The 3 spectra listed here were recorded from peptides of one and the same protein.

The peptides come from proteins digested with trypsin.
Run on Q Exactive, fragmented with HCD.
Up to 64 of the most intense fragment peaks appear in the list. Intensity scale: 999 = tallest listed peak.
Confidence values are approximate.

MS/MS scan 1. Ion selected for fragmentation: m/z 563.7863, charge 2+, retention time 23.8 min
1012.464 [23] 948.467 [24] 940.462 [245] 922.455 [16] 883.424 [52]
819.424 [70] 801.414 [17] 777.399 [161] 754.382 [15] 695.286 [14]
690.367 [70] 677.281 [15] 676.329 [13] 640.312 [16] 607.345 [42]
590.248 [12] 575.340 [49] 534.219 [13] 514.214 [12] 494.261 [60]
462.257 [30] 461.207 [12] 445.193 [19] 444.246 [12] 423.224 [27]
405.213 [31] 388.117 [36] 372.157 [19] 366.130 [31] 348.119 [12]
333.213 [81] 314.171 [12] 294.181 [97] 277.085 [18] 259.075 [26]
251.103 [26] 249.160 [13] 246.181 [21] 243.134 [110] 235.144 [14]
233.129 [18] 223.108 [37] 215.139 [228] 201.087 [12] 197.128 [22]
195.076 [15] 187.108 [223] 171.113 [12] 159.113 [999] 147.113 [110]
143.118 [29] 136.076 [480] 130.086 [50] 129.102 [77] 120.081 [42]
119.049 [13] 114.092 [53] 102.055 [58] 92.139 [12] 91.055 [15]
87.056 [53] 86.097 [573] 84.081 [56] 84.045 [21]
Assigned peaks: immonium E-H2O = 84.05; immonium K-NH3 = 84.08; immonium L/I = 86.10; immonium E = 102.06; y1-H2O = 129.10; y1-NH3 = 130.09; immonium Y = 136.08; y1 = 147.11; a2 = 159.11; b2 = 187.11; int. LE-CO = 215.14; int. YS-CO = 223.11; int. LE = 243.13; y2 = 246.18; int. YS = 251.10; y3 = 333.21; int. YSD-H2O = 348.12; int. YSD = 366.13; y4-H2O = 444.25; int. SDLE = 445.19; y4 = 462.26; b5-H2O = 534.22; y5 = 575.34; y6 = 690.37; y7 = 777.40; y8-H2O = 922.46; y8 = 940.46
Likeliest peptide: SVYSDLESVK - 99%

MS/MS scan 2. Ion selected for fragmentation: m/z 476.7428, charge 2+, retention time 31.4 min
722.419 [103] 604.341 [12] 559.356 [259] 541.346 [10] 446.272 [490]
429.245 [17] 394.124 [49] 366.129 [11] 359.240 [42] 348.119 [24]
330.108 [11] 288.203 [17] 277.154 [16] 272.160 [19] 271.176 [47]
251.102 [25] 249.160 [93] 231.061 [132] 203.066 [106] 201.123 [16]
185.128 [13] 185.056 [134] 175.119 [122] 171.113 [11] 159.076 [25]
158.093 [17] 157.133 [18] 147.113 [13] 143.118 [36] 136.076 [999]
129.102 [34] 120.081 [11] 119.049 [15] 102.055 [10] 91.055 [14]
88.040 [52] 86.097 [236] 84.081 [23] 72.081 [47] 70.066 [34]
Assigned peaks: immonium L/I = 86.10; a1 = 88.04; immonium Y = 136.08; int. AL-CO = 157.13; y1-NH3 = 158.09; int. SA = 159.08; y1 = 175.12; int. AL = 185.13; int. IS = 201.12; a2 = 203.07; b2 = 231.06; int. YI-CO = 249.16; y2-NH3 = 271.18; int. ISA = 272.16; int. YI = 277.15; y2 = 288.20; y3 = 359.24; a3 = 366.13; b3 = 394.12; y4-NH3 = 429.25; y4 = 446.27; y5-H2O = 541.35; y5 = 559.36; y6 = 722.42
Likeliest peptide: DDYISALR - 99%

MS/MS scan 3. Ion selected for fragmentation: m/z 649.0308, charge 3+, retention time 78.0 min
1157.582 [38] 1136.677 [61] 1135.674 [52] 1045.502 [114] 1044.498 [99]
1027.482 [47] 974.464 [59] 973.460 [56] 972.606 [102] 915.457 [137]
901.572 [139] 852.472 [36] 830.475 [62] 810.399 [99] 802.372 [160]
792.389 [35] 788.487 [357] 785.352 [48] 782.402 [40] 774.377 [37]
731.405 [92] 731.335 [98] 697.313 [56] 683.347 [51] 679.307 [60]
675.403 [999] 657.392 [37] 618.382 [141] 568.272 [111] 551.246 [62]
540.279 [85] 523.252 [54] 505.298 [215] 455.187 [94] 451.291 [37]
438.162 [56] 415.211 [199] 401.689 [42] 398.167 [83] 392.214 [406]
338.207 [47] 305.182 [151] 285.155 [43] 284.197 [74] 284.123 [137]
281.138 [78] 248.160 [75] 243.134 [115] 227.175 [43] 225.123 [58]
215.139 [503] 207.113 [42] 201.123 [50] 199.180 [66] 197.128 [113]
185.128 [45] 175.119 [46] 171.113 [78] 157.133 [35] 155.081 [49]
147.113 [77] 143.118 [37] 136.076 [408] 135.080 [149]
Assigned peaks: immonium Y = 136.08; int. GL-CO = 143.12; y1 = 147.11; int. PG = 155.08; int. AL-CO = 157.13; int. GL = 171.11; int. AL = 185.13; int. LL-CO = 199.18; int. LS = 201.12; a2 = 215.14; b2-H2O = 225.12; int. LL = 227.18; b2 = 243.13; y2 = 248.16; int. PGE = 284.12; int. LLG = 284.20; int. NGL = 285.16; y3 = 305.18; y7++ = 338.21; y4 = 392.21; int. PGEN = 398.17; y9++ = 451.29; int. PGENG = 455.19; y5 = 505.30; int. PGENGL = 568.27; y6 = 618.38; y7-H2O = 657.39; y7 = 675.40; b7-H2O = 679.31; b7 = 697.31; a8 = 782.40; y8 = 788.49; b8-H2O = 792.39; b8 = 810.40; y9 = 901.57; y10 = 972.61; b9 = 973.46; b9 isotope = 974.46; b10-NH3 = 1027.48; b10 = 1044.50; b10 isotope = 1045.50; y11 = 1135.67; y11 isotope = 1136.68; b11 = 1157.58
Likeliest peptide: ELPGENGLYALLGILSGTK - 99%

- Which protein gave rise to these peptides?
  Uncharacterized protein (COPRO5265_1216, B5Y9S5, Coprothermobacter proteolyticus).

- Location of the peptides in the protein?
  DDYISALR (28-35), SVYSDLESVK (236-245), ELPGENGLYALLGILSGTK (307-325).

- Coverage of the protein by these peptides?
  The protein has 438 residues and they cover 37 of them (8%).